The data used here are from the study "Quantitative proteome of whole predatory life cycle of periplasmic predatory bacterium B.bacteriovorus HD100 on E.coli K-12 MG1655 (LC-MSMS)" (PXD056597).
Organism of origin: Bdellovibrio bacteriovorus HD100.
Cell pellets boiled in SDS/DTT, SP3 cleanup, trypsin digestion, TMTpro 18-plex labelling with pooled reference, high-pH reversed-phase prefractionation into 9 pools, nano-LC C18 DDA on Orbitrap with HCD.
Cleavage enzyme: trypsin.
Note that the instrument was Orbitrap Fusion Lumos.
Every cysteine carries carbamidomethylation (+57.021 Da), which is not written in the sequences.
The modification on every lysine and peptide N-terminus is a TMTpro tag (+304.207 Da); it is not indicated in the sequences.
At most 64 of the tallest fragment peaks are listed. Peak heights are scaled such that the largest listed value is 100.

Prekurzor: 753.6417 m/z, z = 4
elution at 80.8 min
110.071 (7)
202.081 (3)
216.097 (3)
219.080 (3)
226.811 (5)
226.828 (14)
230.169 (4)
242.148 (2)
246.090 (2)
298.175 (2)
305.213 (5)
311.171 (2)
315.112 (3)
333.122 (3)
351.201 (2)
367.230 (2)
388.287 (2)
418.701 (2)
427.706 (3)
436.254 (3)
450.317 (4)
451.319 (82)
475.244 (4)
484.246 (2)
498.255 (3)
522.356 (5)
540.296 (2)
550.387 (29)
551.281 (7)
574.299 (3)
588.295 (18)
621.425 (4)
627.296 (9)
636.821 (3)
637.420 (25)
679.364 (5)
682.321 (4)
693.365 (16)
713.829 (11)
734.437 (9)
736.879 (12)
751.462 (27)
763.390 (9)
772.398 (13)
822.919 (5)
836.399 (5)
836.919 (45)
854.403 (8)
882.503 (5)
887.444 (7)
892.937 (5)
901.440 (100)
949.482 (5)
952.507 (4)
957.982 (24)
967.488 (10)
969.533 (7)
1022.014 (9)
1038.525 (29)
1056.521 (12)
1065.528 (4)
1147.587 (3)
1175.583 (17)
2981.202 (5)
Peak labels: 901.440: b14++ | 451.319: y1+ | 836.919: b13++ | 1038.525: b7+ | 550.387: y2+ | 751.462: y4+ | 637.420: y3+ | 957.982: b15++ | 588.295: b8++ | 1175.583: b8+ | 693.365: b10++ | 772.398: b12++ | 736.879: b11++ | 1056.521: b17-H2O++ | 967.488: b6+ | 1022.014: b16++ | 734.437: y4-NH3+ | 627.296: int. PISAEE | 763.390: b12-H2O++ | 854.403: b5+ | 110.071: imm H | 551.281: b2+ | 969.533: y6+ | 305.213: intact tag | 949.482: b6-H2O+ | 836.399: b5-H2O+ | 882.503: y5+ | 682.321: b3+ | 952.507: y6-NH3+ | 1065.528: b17++ | 202.081: int. NS | 498.255: int. PISAE | 219.080: int. SM | 436.254: b1+ | 1147.587: a8+ | 636.821: b9++ | 315.112: int. SMN-H2O | 333.122: int. SMN | 216.097: int. QS | 246.090: int. MN | 367.230: y4-H2O++ | 242.148: int. LQ | 540.296: y7-H2O++ | 298.175: int. PIS
Matches:
* MDMATLAHPISAEELQSMNSVK 99%
Modified residues: only the fixed ones
Monoisotopic mass: 3010.5423 Da
Intensity explained: 86%
Cleavages seen: 20 of 21
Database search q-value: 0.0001
Protein's organism: Bdellovibrio bacteriovorus
Measured neutral mass: 3010.538 Da